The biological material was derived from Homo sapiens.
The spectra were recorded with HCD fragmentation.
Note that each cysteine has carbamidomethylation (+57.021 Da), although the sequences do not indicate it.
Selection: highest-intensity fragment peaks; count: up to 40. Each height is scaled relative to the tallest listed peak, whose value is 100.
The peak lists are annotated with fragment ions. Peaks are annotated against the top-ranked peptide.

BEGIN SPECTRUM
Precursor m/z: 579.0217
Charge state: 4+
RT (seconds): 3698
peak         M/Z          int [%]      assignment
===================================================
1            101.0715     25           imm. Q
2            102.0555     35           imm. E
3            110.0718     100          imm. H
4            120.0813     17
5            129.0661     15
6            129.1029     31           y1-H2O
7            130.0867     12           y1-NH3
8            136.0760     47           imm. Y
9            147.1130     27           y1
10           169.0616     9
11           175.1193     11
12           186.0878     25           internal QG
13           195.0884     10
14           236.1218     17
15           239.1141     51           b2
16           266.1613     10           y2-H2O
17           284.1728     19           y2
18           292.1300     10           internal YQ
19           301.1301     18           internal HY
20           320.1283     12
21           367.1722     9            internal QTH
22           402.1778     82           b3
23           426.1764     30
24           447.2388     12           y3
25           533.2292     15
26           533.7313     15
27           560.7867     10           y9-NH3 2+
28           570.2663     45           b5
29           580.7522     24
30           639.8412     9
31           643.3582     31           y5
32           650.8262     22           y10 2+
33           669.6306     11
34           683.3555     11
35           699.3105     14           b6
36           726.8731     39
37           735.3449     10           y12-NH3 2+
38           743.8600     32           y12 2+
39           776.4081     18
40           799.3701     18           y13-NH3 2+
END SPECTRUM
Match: THYPAQ[Deamidated]QGEYQTHQPVYHK
Conf.: strong, 95%
PTMs: deamidation on Q6
Calculated monoisotopic mass: 2312.0610 Da
Intensity explained: 73%
Cleavages seen: 10 of 18
Precursor neutral mass: 2312.058 Da
Residues the ladder does not order: T1-H2, P4-A5, G8-E9, Y10-Q14, P15-V16